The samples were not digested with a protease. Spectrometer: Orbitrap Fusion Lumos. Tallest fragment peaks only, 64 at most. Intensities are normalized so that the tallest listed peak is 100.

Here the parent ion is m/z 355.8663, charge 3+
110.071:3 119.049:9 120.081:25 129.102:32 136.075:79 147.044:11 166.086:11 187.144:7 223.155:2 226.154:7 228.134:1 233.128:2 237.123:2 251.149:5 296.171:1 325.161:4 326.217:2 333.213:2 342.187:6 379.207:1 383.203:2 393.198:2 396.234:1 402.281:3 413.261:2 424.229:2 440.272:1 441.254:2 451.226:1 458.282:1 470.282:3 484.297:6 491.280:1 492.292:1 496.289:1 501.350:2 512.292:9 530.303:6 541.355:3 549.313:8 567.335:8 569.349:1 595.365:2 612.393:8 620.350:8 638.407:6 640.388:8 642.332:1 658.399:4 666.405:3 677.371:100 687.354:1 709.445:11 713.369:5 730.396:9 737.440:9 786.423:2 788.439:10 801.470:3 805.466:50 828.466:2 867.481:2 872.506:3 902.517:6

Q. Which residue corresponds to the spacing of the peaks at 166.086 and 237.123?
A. The residue mass of alanine (A) is 71.037, which matches the gap of 71.037.

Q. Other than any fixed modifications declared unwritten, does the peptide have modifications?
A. Nope.

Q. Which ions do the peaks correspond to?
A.
y1 166.09
y2 237.12
y4 492.29
y5 549.31
y6 620.35
y7 677.37
y8 805.47
y9 902.52
b7 730.40
y8-NH3 788.44
b7-NH3 713.37
a2 233.13
int PK 226.15
int GAGR 342.19
int PKGAGR 567.34
imm. F 120.08
imm. Y 136.08

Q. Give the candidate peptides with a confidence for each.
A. YPKGAGRVAF, probability 99%

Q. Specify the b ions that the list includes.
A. b7.